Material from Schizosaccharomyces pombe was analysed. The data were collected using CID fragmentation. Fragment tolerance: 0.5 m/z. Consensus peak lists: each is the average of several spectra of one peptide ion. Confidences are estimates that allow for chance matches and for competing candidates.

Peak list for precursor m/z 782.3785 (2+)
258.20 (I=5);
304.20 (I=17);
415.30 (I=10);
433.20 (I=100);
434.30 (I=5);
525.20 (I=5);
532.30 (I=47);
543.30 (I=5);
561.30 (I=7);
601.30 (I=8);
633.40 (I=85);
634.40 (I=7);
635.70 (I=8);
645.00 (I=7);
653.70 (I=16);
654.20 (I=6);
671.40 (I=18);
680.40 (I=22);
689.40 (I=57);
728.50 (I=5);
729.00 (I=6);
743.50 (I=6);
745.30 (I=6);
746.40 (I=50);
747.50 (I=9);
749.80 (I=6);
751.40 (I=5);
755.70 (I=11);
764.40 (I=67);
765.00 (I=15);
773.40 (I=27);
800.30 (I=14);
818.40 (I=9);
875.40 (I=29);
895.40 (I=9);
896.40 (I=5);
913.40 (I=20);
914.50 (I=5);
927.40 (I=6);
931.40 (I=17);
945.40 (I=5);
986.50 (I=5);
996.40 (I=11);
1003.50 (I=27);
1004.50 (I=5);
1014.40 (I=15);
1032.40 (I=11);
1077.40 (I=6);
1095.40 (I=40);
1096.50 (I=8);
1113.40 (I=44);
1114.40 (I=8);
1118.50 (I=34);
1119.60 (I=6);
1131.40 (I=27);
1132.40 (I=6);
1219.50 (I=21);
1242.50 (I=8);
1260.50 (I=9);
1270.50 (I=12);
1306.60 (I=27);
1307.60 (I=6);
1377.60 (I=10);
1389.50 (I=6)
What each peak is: 304.20 y2+ +ER | 433.20 y3+ +E | 532.30 y4+ +V | 633.40 y5+ +T | 746.40 y6+ +L | 875.40 y7+ +E | 1003.50 y8+ +Q | 1118.50 y9+ +D | 1219.50 y10+ +T | 1306.60 y11+ +S | 653.70 y11++ | 1377.60 y12+ +A | 258.20 b3+ +SVA | 561.30 b6+ +STD | 818.40 b8+ +QE | 931.40 b9+ +L | 1032.40 b10+ +T | 1131.40 b11+ +V | 1260.50 b12+ +E | 1389.50 b13+ +E | 728.50 y6-H2O+ | 986.50 y8-NH3+ | 601.30 y10-H2O++ | 680.40 y12-H2O++ | 543.30 b6-H2O+ | 800.30 b8-H2O+ | 913.40 b9-H2O+ | 1014.40 b10-H2O+ | 1242.50 b12-H2O+ | 689.40 b7+ or y12++ | 773.40 precursor-H2O++ | 434.30 y3+ 13C | 634.40 y5+ 13C | 747.50 y6+ 13C | 1119.60 y9+ 13C | 1132.40 b11+ 13C | 1307.60 y11+ 13C
Candidate sequences:
  SVASTDQELTVEER | 99%
Modifications: none | Molecular formula: C63H106N18O28 | Calculated mass: 1562.7424 Da | Matched intensity: 70% | Bonds covered: 12 of 13 | Protein: Checkpoint signal transducer rad24 (rad24, P42656) | Order taken from the database: S1-V2